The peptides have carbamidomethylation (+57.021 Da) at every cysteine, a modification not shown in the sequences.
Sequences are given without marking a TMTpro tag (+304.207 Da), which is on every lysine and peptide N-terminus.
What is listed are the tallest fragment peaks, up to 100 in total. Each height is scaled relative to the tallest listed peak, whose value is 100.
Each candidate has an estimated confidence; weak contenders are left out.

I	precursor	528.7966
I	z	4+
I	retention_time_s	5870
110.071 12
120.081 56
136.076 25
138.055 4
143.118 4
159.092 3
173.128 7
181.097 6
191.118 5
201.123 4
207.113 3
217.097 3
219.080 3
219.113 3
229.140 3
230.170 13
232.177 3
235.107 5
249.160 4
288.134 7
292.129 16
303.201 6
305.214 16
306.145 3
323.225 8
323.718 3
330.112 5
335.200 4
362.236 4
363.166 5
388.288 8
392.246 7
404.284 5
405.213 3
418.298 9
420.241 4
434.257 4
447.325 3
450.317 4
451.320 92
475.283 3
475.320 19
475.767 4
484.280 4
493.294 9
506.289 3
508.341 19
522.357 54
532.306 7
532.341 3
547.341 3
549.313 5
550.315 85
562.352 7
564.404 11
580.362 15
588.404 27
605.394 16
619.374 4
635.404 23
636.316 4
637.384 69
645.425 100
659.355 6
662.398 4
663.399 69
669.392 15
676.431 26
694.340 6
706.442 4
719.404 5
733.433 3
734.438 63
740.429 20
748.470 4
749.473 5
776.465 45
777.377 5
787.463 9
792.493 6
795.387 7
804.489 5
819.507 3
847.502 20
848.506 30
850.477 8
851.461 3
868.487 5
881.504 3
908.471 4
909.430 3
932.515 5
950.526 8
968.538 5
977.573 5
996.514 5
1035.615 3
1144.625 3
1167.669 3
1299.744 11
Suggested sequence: STGLAFSLYQAM[Oxidation]AK [confident, 99%]
PTMs: oxidation on M12; Elemental formula: C83[13C]14H156N18[15N]4O27S; Calculated mass: 2111.1582 Da; Bond coverage: 12 of 13; Protein match: Serpin H1 (Serpinh1, P19324); Protein's organism: Mus musculus; Observed mass: 2111.157 Da
Assignments:
| m/z | ion |
|---|---|
| 451.320 | y1 |
| 522.357 | y2 |
| 669.392 | y3 |
| 335.200 | y3^2 |
| 740.429 | y4 |
| 868.487 | y5 |
| 1144.625 | y7 |
| 392.246 | b1 |
| 493.294 | b2 |
| 550.315 | b3 |
| 663.399 | b4 |
| 734.438 | b5 |
| 881.504 | b6 |
| 968.538 | b7 |
| 605.394 | y3-CH4SO |
| 303.201 | y3-CH4SO^2 |
| 676.431 | y4-CH4SO |
| 804.489 | y5-CH4SO |
| 851.461 | y5-NH3 |
| 1167.669 | y8-CH4SO |
| 475.283 | b2-H2O |
| 532.306 | b3-H2O |
| 950.526 | b7-H2O |
| 635.404 | a4 |
| 706.442 | a5 |
| 173.128 | int. SL-CO |
| 191.118 | int. AF-CO |
| 201.123 | int. SL |
| 207.113 | int. FS-CO |
| 217.097 | int. FS-H2O |
| 219.080 | int. AM[Oxidation] |
| 219.113 | int. AF |
| 235.107 | int. FS |
| 288.134 | int. AFS-H2O |
| 292.129 | int. YQ |
| 306.145 | int. AFS |
| 363.166 | int. YQA |
| 405.213 | int. LYQ |
| 120.081 | imm F |
| 136.076 | imm Y |
| 305.214 | cleaved tag |

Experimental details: Organism(s): Mus musculus. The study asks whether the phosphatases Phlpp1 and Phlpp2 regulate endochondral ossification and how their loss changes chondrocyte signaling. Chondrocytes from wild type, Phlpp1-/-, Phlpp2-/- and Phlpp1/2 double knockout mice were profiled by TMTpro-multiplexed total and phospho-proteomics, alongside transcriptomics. Conditions of this sample: material: chondrocytes; extract: total protein (unenriched); fraction: 06. Protease used: trypsin. Recorded on Orbitrap Fusion Lumos.